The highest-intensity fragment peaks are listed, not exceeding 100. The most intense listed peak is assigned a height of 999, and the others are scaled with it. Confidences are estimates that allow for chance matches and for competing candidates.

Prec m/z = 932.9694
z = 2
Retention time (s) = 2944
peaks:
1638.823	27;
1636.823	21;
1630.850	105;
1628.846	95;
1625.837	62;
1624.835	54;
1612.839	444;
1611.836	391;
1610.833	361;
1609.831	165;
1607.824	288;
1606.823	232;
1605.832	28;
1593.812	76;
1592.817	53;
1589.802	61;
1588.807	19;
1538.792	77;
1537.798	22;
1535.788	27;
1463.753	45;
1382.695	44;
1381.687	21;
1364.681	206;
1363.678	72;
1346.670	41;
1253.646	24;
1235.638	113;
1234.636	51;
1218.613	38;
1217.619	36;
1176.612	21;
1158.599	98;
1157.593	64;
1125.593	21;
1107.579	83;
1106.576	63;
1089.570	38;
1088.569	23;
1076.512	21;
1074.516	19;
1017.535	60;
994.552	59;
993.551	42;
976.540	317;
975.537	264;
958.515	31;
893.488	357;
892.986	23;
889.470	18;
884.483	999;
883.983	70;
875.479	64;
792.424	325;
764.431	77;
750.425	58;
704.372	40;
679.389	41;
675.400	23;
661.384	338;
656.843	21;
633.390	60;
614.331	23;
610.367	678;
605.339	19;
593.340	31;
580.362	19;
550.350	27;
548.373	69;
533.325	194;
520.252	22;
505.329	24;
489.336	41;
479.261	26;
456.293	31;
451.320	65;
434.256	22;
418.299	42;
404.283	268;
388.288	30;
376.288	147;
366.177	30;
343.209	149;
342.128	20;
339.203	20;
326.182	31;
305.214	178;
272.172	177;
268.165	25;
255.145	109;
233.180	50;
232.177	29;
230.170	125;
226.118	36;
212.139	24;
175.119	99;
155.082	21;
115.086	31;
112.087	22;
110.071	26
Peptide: [+304.2071]-VEQMPQAS[+79.9663]PGLAPR
Estimated confidence: 99%
Next best: none found
Monoisotopic mass: 1863.9239 Da
Mass error: +0.2 ppm
Cleavages seen: 12 of 13
Source protein: MICAL-like protein 1 (MICALL1, Q8N3F8)
Location: 571-584
Taxon: Homo sapiens
Residues whose order the peaks leave open: P9-G10
Ion assignments:
mz,ion
175.119,y1
272.172,y2
343.209,y3
456.293,y4
610.367,y6
404.283,b1
533.325,b2
661.384,b3
792.424,b4
889.470,b5
1017.535,b6
1088.569,b7
255.145,y2-NH3
326.182,y3-NH3
593.340,y6-NH3
679.389,y7-H3PO4
750.425,y8-H3PO4
975.537,y10-H3PO4
1106.576,y11-H3PO4
1234.636,y12-H3PO4
1363.678,y13-H3PO4
1157.593,b8-H3PO4
376.288,a1
505.329,a2
633.390,a3
764.431,a4
883.983,precursor-H3PO4++
268.165,int PGL
339.203,int PGLA
112.087,imm. R-NH3
305.214,intact tag
976.540,y10-H3PO4 iso1
1107.579,y11-H3PO4 iso1

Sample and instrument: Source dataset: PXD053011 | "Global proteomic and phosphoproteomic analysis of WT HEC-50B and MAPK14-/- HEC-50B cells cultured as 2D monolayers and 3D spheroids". Sampled organism(s): Homo sapiens. The digesting enzyme was trypsin. Spectra were recorded on Orbitrap Exploris 480 using HCD fragmentation.